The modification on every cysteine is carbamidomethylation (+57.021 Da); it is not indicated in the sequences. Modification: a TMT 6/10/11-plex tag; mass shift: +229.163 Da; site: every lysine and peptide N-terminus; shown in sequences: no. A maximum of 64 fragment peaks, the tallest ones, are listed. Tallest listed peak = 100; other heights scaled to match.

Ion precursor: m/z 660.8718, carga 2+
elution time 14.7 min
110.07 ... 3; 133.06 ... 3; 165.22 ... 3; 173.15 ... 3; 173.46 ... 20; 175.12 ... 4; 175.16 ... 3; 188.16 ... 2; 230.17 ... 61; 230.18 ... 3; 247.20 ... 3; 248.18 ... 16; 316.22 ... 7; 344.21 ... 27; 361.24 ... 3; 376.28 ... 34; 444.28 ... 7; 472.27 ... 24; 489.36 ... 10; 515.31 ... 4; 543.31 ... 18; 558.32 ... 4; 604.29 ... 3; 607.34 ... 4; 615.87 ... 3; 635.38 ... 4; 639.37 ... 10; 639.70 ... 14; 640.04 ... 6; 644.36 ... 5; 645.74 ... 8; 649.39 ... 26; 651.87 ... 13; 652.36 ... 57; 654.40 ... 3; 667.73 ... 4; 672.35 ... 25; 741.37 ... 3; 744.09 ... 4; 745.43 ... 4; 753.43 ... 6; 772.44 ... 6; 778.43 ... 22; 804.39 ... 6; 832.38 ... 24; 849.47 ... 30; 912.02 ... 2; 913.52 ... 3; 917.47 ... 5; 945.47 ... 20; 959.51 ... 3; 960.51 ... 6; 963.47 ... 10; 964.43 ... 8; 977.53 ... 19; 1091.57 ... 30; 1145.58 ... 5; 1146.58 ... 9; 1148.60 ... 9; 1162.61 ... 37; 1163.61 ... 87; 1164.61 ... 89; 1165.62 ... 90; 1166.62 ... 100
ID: NQAECIK [99%]
Calculated mass: 1319.7273 Da
Mass error: +1.3 ppm
Share of listed intensity explained: 42%
Protein match: Cilia- and flagella-associated protein 70 (CFAP70, Q5T0N1)
Assignments:
intact tag	230.17
a1+	316.22
b1+	344.21
y1+	376.28
a2+	444.28
b2+	472.27
y2+	489.36
a3+	515.31
b3+	543.31
a4+	644.36
y3+	649.39
precursor-H2O++	651.87
precursor-NH3++	652.36
b4+	672.35
y4+	778.43
a5+	804.39
b5+	832.38
y5+	849.47
a6+	917.47
b6+	945.47
y6-H2O+	959.51
y6-NH3+	960.51
y6+	977.53

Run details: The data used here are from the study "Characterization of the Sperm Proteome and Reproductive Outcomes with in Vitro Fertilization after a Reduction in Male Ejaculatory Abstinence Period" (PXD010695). Source species: Homo sapiens. Experimental condition: material: sperm from semen; clinical group: normal. The sample was digested using trypsin. Acquisition: HCD on Orbitrap Fusion.